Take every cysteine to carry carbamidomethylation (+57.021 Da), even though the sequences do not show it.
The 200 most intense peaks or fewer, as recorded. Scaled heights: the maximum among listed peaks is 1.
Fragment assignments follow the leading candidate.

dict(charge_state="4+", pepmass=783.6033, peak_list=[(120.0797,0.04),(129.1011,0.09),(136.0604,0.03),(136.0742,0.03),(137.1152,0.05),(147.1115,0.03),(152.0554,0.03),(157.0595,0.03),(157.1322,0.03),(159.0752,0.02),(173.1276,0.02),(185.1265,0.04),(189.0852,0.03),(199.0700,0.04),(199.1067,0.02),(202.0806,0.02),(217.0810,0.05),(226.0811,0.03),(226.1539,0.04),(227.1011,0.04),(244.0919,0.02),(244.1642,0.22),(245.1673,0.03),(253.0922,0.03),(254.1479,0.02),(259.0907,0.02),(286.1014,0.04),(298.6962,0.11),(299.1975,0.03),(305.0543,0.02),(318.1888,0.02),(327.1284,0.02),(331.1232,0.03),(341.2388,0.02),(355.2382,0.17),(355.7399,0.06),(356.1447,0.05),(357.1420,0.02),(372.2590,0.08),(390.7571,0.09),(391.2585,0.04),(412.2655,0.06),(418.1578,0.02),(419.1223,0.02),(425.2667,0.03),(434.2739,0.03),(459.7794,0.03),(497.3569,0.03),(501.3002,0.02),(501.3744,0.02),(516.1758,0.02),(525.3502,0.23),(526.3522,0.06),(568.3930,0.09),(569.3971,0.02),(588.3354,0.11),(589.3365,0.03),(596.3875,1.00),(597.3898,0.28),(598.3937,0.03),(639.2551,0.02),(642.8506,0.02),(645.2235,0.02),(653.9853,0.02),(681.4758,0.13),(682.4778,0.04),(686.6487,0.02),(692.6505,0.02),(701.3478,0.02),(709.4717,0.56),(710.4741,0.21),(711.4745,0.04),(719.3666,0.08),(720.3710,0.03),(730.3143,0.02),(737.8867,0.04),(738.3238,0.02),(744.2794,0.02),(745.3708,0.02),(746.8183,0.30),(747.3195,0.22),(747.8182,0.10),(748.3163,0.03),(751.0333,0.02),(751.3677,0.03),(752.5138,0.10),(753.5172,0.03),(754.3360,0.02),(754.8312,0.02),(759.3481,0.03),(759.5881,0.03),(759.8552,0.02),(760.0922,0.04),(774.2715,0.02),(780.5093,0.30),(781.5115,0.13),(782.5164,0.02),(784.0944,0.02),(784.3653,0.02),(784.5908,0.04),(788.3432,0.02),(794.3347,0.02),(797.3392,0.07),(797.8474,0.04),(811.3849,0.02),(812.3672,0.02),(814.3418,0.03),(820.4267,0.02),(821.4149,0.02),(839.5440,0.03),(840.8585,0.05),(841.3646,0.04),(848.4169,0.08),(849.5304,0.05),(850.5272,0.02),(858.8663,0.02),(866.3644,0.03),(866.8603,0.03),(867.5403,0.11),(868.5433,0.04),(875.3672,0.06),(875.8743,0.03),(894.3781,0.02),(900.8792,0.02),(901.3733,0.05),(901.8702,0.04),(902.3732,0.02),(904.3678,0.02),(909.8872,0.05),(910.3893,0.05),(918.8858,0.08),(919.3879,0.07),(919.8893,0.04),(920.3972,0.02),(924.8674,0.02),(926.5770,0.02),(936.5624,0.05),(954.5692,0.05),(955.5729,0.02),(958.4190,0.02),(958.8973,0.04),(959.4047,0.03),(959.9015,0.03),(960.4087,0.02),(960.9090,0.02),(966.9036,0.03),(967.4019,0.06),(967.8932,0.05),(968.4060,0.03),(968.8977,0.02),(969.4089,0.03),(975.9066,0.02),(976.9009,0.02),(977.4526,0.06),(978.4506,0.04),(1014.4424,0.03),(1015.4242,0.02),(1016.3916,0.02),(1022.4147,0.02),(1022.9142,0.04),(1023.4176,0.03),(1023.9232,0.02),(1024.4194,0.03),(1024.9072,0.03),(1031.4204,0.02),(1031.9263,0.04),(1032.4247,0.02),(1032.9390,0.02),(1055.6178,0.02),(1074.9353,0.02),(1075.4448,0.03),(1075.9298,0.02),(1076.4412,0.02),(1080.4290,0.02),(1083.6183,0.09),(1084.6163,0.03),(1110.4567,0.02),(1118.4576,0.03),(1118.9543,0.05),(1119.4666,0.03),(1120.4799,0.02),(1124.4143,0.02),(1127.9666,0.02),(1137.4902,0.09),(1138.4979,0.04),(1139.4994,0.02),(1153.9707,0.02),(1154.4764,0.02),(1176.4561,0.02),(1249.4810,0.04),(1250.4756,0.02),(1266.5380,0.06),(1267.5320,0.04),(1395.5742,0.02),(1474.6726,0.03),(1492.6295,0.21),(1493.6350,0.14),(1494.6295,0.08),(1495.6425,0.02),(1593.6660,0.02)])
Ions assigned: 147.1115 = y1 +K | 244.1642 = y2 +P | 372.2590 = y3 +K | 501.3002 = y4 +E | 588.3354 = y5 +S | 719.3666 = y6 +M | 848.4169 = y7 +E | 977.4526 = y8 +E | 1137.4902 = y9 +C | 1266.5380 = y10 +E | 1395.5742 = y11 +E | 1492.6295 = y12 +P | 746.8183 = y12++ | 1593.6660 = y13 +T | 797.3392 = y13++ | 840.8585 = y14++ +S | 1024.9072 = y17++ +NSS(ph) | 1176.4561 = y20++ +SSE | 412.2655 = b4 | 525.3502 = b5 +L | 596.3875 = b6 +A | 298.6962 = b6++ | 709.4717 = b7 +L | 355.2382 = b7++ | 780.5093 = b8 +A | 390.7571 = b8++ | 867.5403 = b9 +S | 434.2739 = b9++ | 954.5692 = b10 +S | 1083.6183 = b11 +E | 642.8506 = b13++ +NS | 129.1011 = y1-H2O | 226.1539 = y2-H2O | 788.3432 = y13-H2O++ | 875.3672 = y15-H3PO4++ | 918.8858 = y16-H3PO4++ | 975.9066 = y17-H3PO4++ | 1016.3916 = y17-NH3++ | 1080.4290 = y18-H2O++ | 1124.4143 = y19-NH3++ | 849.5304 = b9-H2O | 425.2667 = b9-H2O++ | 936.5624 = b10-H2O | 811.3849 = b16-H2O++ | 497.3569 = a5 | 568.3930 = a6 | 681.4758 = a7 | 752.5138 = a8 | 839.5440 = a9 | 926.5770 = a10 | 1055.6178 = a11 | 157.1322 = int(LA-CO) | 159.0752 = int(AS) | 185.1265 = int(LA) | 189.0852 = int(ST) | 199.0700 = int(SE-H2O) | 199.1067 = int(TP) | 202.0806 = int(NS) | 217.0810 = int(SE) | 226.0811 = int(EN-H2O) | 227.1011 = int(PE) | 244.0919 = int(EN) | 259.0907 = int(EE) | 331.1232 = int(SEN) | 356.1447 = int(PEE) | 418.1578 = int(SSEN) | 419.1223 = int(EEC) | 516.1758 = int(PEEC) | 645.2235 = int(PEECE) | 774.2715 = int(PEECEE) | 245.1673 = y2 13C | 299.1975 = b6++ 13C | 355.7399 = b7++ 13C | 357.1420 = int(PEE) 13C | 391.2585 = b8++ 13C | 526.3522 = b5 13C | 569.3971 = a6 13C | 589.3365 = y5 13C | 597.3898 = b6 13C | 598.3937 = b6 13C2 | 682.4778 = a7 13C | 710.4741 = b7 13C | 711.4745 = b7 13C2 | 720.3710 = y6 13C | 747.3195 = y12++ 13C | 747.8182 = y12++ 13C2 | 748.3163 = y12++ 13C3 | 753.5172 = a8 13C | 781.5115 = b8 13C | 782.5164 = b8 13C2 | 797.8474 = y13++ 13C | 841.3646 = y14++ 13C | 850.5272 = b9-H2O 13C | 868.5433 = b9 13C | 875.8743 = y15-H3PO4++ 13C | 919.3879 = y16-H3PO4++ 13C | 919.8893 = y16-H3PO4++ 13C2 | 920.3972 = y16-H3PO4++ 13C3 | 955.5729 = b10 13C | 978.4506 = y8 13C | 1084.6163 = b11 13C | 1138.4979 = y9 13C | 1139.4994 = y9 13C2 | 1267.5320 = y10 13C | 1493.6350 = y12 13C | 1494.6295 = y12 13C2 | 1495.6425 = y12 13C3
Peptide: RLAALALASSENSS(ph)STPEECEEMSEKPK (confidence 75%); or RLAALALASSENSSS(ph)TPEECEEMSEKPK (confidence 15%); or RLAALALASSENS(ph)SSTPEECEEMSEKPK (confidence 5%)
The peaks do not settle the modification site.
Protein: Nucleolar protein 56 (NOP56, O00567); Position in protein: 453-480; Species: Homo sapiens; Precursor neutral mass: 3130.384 Da

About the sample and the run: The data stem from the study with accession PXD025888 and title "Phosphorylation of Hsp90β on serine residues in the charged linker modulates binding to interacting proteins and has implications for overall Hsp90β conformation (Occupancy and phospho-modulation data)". Organism of origin: Homo sapiens. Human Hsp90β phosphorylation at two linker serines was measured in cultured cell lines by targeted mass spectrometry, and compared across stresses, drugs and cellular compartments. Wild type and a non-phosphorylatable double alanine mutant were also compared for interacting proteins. Instrument used: Orbitrap Fusion.